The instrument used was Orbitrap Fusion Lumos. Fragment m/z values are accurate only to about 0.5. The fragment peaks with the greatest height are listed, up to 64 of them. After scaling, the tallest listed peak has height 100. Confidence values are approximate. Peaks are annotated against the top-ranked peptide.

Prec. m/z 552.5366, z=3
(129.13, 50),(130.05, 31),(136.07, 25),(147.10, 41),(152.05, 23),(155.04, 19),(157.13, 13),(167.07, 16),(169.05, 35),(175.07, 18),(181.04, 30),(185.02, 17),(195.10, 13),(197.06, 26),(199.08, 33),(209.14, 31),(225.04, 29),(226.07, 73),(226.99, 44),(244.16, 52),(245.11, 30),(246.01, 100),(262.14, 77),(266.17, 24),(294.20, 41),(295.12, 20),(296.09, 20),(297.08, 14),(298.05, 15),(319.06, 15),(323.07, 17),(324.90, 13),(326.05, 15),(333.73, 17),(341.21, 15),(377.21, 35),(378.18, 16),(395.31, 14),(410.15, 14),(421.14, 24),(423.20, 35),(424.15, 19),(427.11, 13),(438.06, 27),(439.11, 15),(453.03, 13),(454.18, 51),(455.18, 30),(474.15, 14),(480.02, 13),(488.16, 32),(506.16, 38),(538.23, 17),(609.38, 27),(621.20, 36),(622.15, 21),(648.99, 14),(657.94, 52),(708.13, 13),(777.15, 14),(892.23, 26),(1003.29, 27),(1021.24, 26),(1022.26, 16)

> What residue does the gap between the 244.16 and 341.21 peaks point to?
Gap: 97.05 | Match: proline (P) | Residue mass: 97.05

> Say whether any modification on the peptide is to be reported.
Yes, this peptide has phosphorylation on S8.

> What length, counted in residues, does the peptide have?
Residue count: 14.

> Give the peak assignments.
147.10 y1 +K, 262.14 y2 +D, 377.21 y3 +D, 506.16 y4 +E, 621.20 y5 +D, 708.13 y6 +S, 244.16 b2 +EN, 341.21 b3 +P, 129.13 y1-H2O, 226.07 b2-H2O, 323.07 b3-H2O, 421.14 b4-NH3, 410.15 a4, 438.06 y7++ or b4, 657.94 y12-H3PO4++ or y11++

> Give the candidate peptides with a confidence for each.
ENPPVEDS[Phospho]SDEDDK - 0.90 or ENPPVEDSS[Phospho]DEDDK - 0.10

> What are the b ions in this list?
b2 and b3.

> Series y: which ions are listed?
y1, y2, y3, y4, y5 and y6.

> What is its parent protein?
Dolichyl-diphosphooligosaccharide--protein glycosyltransferase subunit STT3B (Stt3b, Q3TDQ1), residues 488 to 501.

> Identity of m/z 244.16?
The m/z 244.16 peak is b2, meaning the first 2 residues (EN), charge 1+.